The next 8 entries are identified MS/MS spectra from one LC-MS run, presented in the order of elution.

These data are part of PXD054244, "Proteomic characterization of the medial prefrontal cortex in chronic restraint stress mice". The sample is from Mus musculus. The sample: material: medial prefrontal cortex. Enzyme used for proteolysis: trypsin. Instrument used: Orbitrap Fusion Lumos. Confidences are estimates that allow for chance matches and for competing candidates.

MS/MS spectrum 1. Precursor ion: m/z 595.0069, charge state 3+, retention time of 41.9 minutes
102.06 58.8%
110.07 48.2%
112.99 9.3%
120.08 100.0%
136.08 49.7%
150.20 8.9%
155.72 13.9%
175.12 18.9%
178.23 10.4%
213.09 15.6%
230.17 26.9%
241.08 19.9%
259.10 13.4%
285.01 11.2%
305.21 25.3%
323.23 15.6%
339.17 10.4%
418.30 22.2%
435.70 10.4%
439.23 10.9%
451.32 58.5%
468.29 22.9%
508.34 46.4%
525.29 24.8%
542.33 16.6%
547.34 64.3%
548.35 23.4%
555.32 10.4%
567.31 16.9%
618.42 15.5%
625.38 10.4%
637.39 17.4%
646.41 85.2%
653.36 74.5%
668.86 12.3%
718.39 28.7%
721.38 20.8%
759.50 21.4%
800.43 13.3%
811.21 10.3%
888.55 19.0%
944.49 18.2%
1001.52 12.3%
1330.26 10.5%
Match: (+304.21)-LEVIEEEEGK(+304.21) (confidence 0.99)
Mods: a TMTpro tag on the N-terminus and a TMTpro tag on K10
Calculated mass: 1781.9908 Da
Error: +4.5 ppm
Matched intensity: 39%
Bonds covered: 8 of 9
Fragment matches:
102.06 58.8% (imm. E)
110.07 48.2% (n/a)
112.99 9.3% (n/a)
120.08 100.0% (n/a)
136.08 49.7% (n/a)
150.20 8.9% (n/a)
155.72 13.9% (n/a)
175.12 18.9% (n/a)
178.23 10.4% (n/a)
213.09 15.6% (n/a)
230.17 26.9% (n/a)
241.08 19.9% (n/a)
259.10 13.4% (n/a)
285.01 11.2% (n/a)
305.21 25.3% (cleaved tag)
323.23 15.6% (n/a)
339.17 10.4% (n/a)
418.30 22.2% (b1)
435.70 10.4% (n/a)
439.23 10.9% (y5-H2O++)
451.32 58.5% (y1)
468.29 22.9% (n/a)
508.34 46.4% (y2)
525.29 24.8% (n/a)
542.33 16.6% (n/a)
547.34 64.3% (b2)
548.35 23.4% (n/a)
555.32 10.4% (n/a)
567.31 16.9% (n/a)
618.42 15.5% (a3)
625.38 10.4% (n/a)
637.39 17.4% (y3)
646.41 85.2% (b3)
653.36 74.5% (n/a)
668.86 12.3% (n/a)
718.39 28.7% (n/a)
721.38 20.8% (n/a)
759.50 21.4% (b4)
800.43 13.3% (n/a)
811.21 10.3% (n/a)
888.55 19.0% (b5)
944.49 18.2% (n/a)
1001.52 12.3% (n/a)
1330.26 10.5% (n/a)

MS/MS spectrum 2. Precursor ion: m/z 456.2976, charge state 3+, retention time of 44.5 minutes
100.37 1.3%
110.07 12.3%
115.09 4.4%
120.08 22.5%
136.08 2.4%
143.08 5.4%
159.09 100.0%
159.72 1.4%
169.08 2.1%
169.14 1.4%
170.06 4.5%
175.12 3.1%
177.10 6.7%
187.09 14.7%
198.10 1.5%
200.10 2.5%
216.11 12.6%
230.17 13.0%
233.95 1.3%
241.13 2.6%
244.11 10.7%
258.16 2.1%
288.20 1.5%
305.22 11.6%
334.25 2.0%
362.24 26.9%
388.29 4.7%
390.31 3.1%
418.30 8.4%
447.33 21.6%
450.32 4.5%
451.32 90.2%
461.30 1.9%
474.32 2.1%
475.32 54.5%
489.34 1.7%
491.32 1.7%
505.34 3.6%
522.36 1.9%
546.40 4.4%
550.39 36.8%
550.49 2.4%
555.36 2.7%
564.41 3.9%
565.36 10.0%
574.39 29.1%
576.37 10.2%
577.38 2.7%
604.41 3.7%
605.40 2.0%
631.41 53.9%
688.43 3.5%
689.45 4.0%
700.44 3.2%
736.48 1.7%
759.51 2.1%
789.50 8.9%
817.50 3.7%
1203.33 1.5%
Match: (+304.21)-GLVGWVK(+304.21) (confidence 0.98)
Mods: a TMTpro tag on the N-terminus and a TMTpro tag on K7
Calculated mass: 1365.8630 Da
Error: +5.9 ppm
Matched intensity: 71%
Bonds covered: 6 of 6
Fragment matches:
100.37 1.3% (n/a)
110.07 12.3% (n/a)
115.09 4.4% (n/a)
120.08 22.5% (n/a)
136.08 2.4% (n/a)
143.08 5.4% (n/a)
159.09 100.0% (imm. W)
159.72 1.4% (n/a)
169.08 2.1% (n/a)
169.14 1.4% (n/a)
170.06 4.5% (n/a)
175.12 3.1% (n/a)
177.10 6.7% (n/a)
187.09 14.7% (n/a)
198.10 1.5% (n/a)
200.10 2.5% (n/a)
216.11 12.6% (internal GW-CO)
230.17 13.0% (n/a)
233.95 1.3% (n/a)
241.13 2.6% (n/a)
244.11 10.7% (internal GW)
258.16 2.1% (n/a)
288.20 1.5% (n/a)
305.22 11.6% (cleaved tag)
334.25 2.0% (a1)
362.24 26.9% (b1)
388.29 4.7% (n/a)
390.31 3.1% (n/a)
418.30 8.4% (n/a)
447.33 21.6% (a2)
450.32 4.5% (n/a)
451.32 90.2% (y1)
461.30 1.9% (n/a)
474.32 2.1% (n/a)
475.32 54.5% (b2)
489.34 1.7% (n/a)
491.32 1.7% (n/a)
505.34 3.6% (n/a)
522.36 1.9% (n/a)
546.40 4.4% (a3)
550.39 36.8% (y2)
550.49 2.4% (n/a)
555.36 2.7% (n/a)
564.41 3.9% (n/a)
565.36 10.0% (n/a)
574.39 29.1% (b3)
576.37 10.2% (n/a)
577.38 2.7% (n/a)
604.41 3.7% (n/a)
605.40 2.0% (n/a)
631.41 53.9% (b4)
688.43 3.5% (n/a)
689.45 4.0% (n/a)
700.44 3.2% (n/a)
736.48 1.7% (y3)
759.51 2.1% (n/a)
789.50 8.9% (a5)
817.50 3.7% (b5)
1203.33 1.5% (n/a)

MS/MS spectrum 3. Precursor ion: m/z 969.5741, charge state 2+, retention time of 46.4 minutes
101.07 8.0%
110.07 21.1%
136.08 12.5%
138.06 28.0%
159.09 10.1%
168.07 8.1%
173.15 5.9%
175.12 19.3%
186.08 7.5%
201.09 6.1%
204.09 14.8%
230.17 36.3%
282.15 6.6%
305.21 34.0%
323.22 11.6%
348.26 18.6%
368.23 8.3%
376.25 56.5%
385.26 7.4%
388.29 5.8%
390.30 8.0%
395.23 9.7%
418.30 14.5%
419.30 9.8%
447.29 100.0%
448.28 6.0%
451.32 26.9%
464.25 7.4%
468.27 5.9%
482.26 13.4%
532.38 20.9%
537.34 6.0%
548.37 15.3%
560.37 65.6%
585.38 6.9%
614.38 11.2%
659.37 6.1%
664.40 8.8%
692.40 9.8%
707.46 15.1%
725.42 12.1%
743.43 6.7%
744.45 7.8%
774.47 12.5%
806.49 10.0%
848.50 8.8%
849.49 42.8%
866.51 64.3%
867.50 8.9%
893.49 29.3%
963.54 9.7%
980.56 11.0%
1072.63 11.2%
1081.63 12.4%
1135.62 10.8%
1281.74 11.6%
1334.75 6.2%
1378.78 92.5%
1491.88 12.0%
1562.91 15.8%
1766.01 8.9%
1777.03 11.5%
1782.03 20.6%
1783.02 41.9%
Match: (+304.21)-AALPSLTNPPSLSPIR (confidence 0.99)
Mods: a TMTpro tag on the N-terminus
Calculated mass: 1937.1271 Da
Error: +3.4 ppm
Matched intensity: 58%
Bonds covered: 11 of 15
Fragment matches:
101.07 8.0% (n/a)
110.07 21.1% (n/a)
136.08 12.5% (n/a)
138.06 28.0% (n/a)
159.09 10.1% (n/a)
168.07 8.1% (n/a)
173.15 5.9% (n/a)
175.12 19.3% (y1)
186.08 7.5% (n/a)
201.09 6.1% (n/a)
204.09 14.8% (n/a)
230.17 36.3% (n/a)
282.15 6.6% (internal PPS)
305.21 34.0% (cleaved tag)
323.22 11.6% (n/a)
348.26 18.6% (a1)
368.23 8.3% (y3-NH3)
376.25 56.5% (b1)
385.26 7.4% (y3)
388.29 5.8% (n/a)
390.30 8.0% (n/a)
395.23 9.7% (internal PPSL)
418.30 14.5% (n/a)
419.30 9.8% (a2)
447.29 100.0% (b2)
448.28 6.0% (n/a)
451.32 26.9% (n/a)
464.25 7.4% (n/a)
468.27 5.9% (n/a)
482.26 13.4% (y9-NH3++)
532.38 20.9% (a3)
537.34 6.0% (n/a)
548.37 15.3% (n/a)
560.37 65.6% (b3)
585.38 6.9% (y5)
614.38 11.2% (n/a)
659.37 6.1% (n/a)
664.40 8.8% (n/a)
692.40 9.8% (n/a)
707.46 15.1% (n/a)
725.42 12.1% (n/a)
743.43 6.7% (n/a)
744.45 7.8% (b5)
774.47 12.5% (n/a)
806.49 10.0% (n/a)
848.50 8.8% (y8-H2O)
849.49 42.8% (y8-NH3)
866.51 64.3% (y8)
867.50 8.9% (n/a)
893.49 29.3% (n/a)
963.54 9.7% (y9-NH3)
980.56 11.0% (y9)
1072.63 11.2% (b8)
1081.63 12.4% (y10)
1135.62 10.8% (n/a)
1281.74 11.6% (y12)
1334.75 6.2% (n/a)
1378.78 92.5% (y13)
1491.88 12.0% (y14)
1562.91 15.8% (y15)
1766.01 8.9% (n/a)
1777.03 11.5% (n/a)
1782.03 20.6% (n/a)
1783.02 41.9% (n/a)

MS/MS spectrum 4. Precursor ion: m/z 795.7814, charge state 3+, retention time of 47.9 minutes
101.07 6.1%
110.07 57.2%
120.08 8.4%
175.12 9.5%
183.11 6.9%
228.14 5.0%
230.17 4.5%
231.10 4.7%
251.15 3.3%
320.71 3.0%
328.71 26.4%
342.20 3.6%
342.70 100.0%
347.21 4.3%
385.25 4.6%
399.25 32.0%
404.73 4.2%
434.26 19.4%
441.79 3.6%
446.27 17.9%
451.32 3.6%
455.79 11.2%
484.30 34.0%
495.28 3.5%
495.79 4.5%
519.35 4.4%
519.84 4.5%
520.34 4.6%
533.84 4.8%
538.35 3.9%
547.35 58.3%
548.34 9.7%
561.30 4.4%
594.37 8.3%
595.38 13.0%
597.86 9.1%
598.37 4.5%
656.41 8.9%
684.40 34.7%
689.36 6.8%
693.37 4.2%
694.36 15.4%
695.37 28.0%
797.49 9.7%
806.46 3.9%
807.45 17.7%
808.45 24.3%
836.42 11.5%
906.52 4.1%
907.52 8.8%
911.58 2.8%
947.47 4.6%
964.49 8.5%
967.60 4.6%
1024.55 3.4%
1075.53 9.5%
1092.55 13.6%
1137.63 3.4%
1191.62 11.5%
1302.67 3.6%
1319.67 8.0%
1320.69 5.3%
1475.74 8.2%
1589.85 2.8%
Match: (+304.21)-ELHLLGVQVQQFQDVATR (confidence 0.99)
Mods: a TMTpro tag on the N-terminus
Calculated mass: 2384.3137 Da
Error: +3.6 ppm
Matched intensity: 68%
Bonds covered: 16 of 17
Fragment matches:
101.07 6.1% (imm. Q)
110.07 57.2% (imm. H)
120.08 8.4% (imm. F)
175.12 9.5% (y1)
183.11 6.9% (n/a)
228.14 5.0% (internal VQ)
230.17 4.5% (n/a)
231.10 4.7% (n/a)
251.15 3.3% (internal LH)
320.71 3.0% (n/a)
328.71 26.4% (n/a)
342.20 3.6% (n/a)
342.70 100.0% (b3++)
347.21 4.3% (y3)
385.25 4.6% (n/a)
399.25 32.0% (b4++)
404.73 4.2% (n/a)
434.26 19.4% (b1)
441.79 3.6% (n/a)
446.27 17.9% (y4)
451.32 3.6% (n/a)
455.79 11.2% (b5++)
484.30 34.0% (b6++)
495.28 3.5% (n/a)
495.79 4.5% (n/a)
519.35 4.4% (a2)
519.84 4.5% (n/a)
520.34 4.6% (n/a)
533.84 4.8% (b7++)
538.35 3.9% (n/a)
547.35 58.3% (b2)
548.34 9.7% (n/a)
561.30 4.4% (y5)
594.37 8.3% (n/a)
595.38 13.0% (n/a)
597.86 9.1% (b8++)
598.37 4.5% (n/a)
656.41 8.9% (a3)
684.40 34.7% (b3)
689.36 6.8% (y6)
693.37 4.2% (n/a)
694.36 15.4% (n/a)
695.37 28.0% (n/a)
797.49 9.7% (b4)
806.46 3.9% (n/a)
807.45 17.7% (n/a)
808.45 24.3% (n/a)
836.42 11.5% (y7)
906.52 4.1% (n/a)
907.52 8.8% (n/a)
911.58 2.8% (n/a)
947.47 4.6% (y8-NH3)
964.49 8.5% (y8)
967.60 4.6% (b6)
1024.55 3.4% (n/a)
1075.53 9.5% (y9-NH3)
1092.55 13.6% (y9)
1137.63 3.4% (n/a)
1191.62 11.5% (y10)
1302.67 3.6% (n/a)
1319.67 8.0% (y11)
1320.69 5.3% (n/a)
1475.74 8.2% (y13)
1589.85 2.8% (n/a)

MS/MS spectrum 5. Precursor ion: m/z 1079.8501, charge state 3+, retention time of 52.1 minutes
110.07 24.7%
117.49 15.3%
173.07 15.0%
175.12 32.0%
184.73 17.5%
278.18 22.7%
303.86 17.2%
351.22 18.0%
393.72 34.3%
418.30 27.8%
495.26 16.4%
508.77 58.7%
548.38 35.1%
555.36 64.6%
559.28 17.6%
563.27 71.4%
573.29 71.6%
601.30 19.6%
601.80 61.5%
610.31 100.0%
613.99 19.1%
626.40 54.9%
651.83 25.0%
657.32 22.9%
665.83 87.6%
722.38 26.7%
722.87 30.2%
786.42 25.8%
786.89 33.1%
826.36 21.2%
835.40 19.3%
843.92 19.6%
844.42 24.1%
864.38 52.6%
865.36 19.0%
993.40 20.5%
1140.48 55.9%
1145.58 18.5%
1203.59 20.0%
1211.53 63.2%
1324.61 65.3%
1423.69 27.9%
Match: (+304.21)-LHAC(+57.02)TEEGQLENQVIAFEWDEMQR (confidence 0.99)
Mods: a TMTpro tag on the N-terminus and carbamidomethylation on C4
Calculated mass: 3236.5191 Da
Error: +2.9 ppm
Matched intensity: 75%
Bonds covered: 19 of 23
Fragment matches:
110.07 24.7% (imm. H)
117.49 15.3% (n/a)
173.07 15.0% (n/a)
175.12 32.0% (y1)
184.73 17.5% (n/a)
278.18 22.7% (b2++)
303.86 17.2% (n/a)
351.22 18.0% (n/a)
393.72 34.3% (b4++)
418.30 27.8% (b1)
495.26 16.4% (n/a)
508.77 58.7% (b6++)
548.38 35.1% (n/a)
555.36 64.6% (b2)
559.28 17.6% (n/a)
563.27 71.4% (y4)
573.29 71.6% (b7++)
601.30 19.6% (n/a)
601.80 61.5% (b8++)
610.31 100.0% (n/a)
613.99 19.1% (n/a)
626.40 54.9% (b3)
651.83 25.0% (n/a)
657.32 22.9% (b9-NH3++)
665.83 87.6% (b9++)
722.38 26.7% (b10++)
722.87 30.2% (b10++ M+1)
786.42 25.8% (b4)
786.89 33.1% (b11++)
826.36 21.2% (n/a)
835.40 19.3% (b12-NH3++)
843.92 19.6% (b12++)
844.42 24.1% (b12++ M+1)
864.38 52.6% (y6)
865.36 19.0% (n/a)
993.40 20.5% (y7)
1140.48 55.9% (y8)
1145.58 18.5% (b7)
1203.59 20.0% (n/a)
1211.53 63.2% (y9)
1324.61 65.3% (y10)
1423.69 27.9% (y11)

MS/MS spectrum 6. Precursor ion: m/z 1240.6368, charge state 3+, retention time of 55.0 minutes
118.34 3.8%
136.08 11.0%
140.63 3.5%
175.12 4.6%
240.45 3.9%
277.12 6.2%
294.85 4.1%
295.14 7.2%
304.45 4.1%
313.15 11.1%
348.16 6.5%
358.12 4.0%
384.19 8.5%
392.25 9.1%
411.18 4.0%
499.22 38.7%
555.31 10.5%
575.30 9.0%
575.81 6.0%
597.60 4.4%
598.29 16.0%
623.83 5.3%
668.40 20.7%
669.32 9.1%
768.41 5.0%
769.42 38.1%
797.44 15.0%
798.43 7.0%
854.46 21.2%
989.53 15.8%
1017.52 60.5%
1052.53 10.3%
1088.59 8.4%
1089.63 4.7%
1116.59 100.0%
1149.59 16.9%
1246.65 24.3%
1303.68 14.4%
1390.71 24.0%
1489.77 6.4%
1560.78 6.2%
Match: (+304.21)-SYIEGYVPSQADVAVFEAVSGPPPADLC(+57.02)HALR (confidence 0.99)
Mods: a TMTpro tag on the N-terminus and carbamidomethylation on C28
Calculated mass: 3718.8626 Da
Error: +7.0 ppm
Matched intensity: 90%
Bonds covered: 16 of 31
Fragment matches:
118.34 3.8% (n/a)
136.08 11.0% (imm. Y)
140.63 3.5% (n/a)
175.12 4.6% (y1)
240.45 3.9% (n/a)
277.12 6.2% (internal FE)
294.85 4.1% (n/a)
295.14 7.2% (internal PSQ-H2O)
304.45 4.1% (n/a)
313.15 11.1% (internal PSQ)
348.16 6.5% (internal FEA)
358.12 4.0% (n/a)
384.19 8.5% (internal PSQA)
392.25 9.1% (b1)
411.18 4.0% (internal LC(+57.02)H)
499.22 38.7% (internal PSQAD)
555.31 10.5% (b2)
575.30 9.0% (y10++)
575.81 6.0% (n/a)
597.60 4.4% (n/a)
598.29 16.0% (internal PSQADV)
623.83 5.3% (y11++)
668.40 20.7% (b3)
669.32 9.1% (n/a)
768.41 5.0% (n/a)
769.42 38.1% (y6)
797.44 15.0% (b4)
798.43 7.0% (n/a)
854.46 21.2% (b5)
989.53 15.8% (a6)
1017.52 60.5% (b6)
1052.53 10.3% (y9)
1088.59 8.4% (a7)
1089.63 4.7% (n/a)
1116.59 100.0% (b7)
1149.59 16.9% (y10)
1246.65 24.3% (y11)
1303.68 14.4% (y12)
1390.71 24.0% (y13)
1489.77 6.4% (y14)
1560.78 6.2% (y15)

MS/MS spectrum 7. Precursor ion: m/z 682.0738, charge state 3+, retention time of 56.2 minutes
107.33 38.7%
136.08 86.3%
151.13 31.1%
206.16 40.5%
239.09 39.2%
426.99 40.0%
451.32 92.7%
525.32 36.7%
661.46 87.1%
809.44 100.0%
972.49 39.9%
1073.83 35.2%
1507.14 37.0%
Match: (+304.21)-LDEFYIGQIPLK(+304.21) (confidence 0.90)
Mods: a TMTpro tag on the N-terminus and a TMTpro tag on K12
Calculated mass: 2043.1902 Da
Error: +4.6 ppm
Matched intensity: 58%
Bonds covered: 4 of 11
Fragment matches:
107.33 38.7% (n/a)
136.08 86.3% (imm. Y)
151.13 31.1% (n/a)
206.16 40.5% (n/a)
239.09 39.2% (n/a)
426.99 40.0% (n/a)
451.32 92.7% (y1)
525.32 36.7% (n/a)
661.46 87.1% (y3)
809.44 100.0% (b4)
972.49 39.9% (b5)
1073.83 35.2% (n/a)
1507.14 37.0% (n/a)

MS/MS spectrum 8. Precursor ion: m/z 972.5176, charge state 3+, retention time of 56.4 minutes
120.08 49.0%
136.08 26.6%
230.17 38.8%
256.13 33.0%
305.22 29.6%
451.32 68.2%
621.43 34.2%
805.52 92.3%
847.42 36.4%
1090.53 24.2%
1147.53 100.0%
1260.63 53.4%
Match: (+304.21)-SYYEDQGIPASITFFSPSGLK(+304.21) (confidence 0.90)
Mods: a TMTpro tag on the N-terminus and a TMTpro tag on K21
Calculated mass: 2914.5250 Da
Error: +2.1 ppm
Matched intensity: 93%
Bonds covered: 7 of 20
Fragment matches:
120.08 49.0% (imm. F)
136.08 26.6% (imm. Y)
230.17 38.8% (n/a)
256.13 33.0% (internal PAS)
305.22 29.6% (cleaved tag)
451.32 68.2% (y1)
621.43 34.2% (y3)
805.52 92.3% (y5)
847.42 36.4% (b4)
1090.53 24.2% (b6)
1147.53 100.0% (b7)
1260.63 53.4% (b8)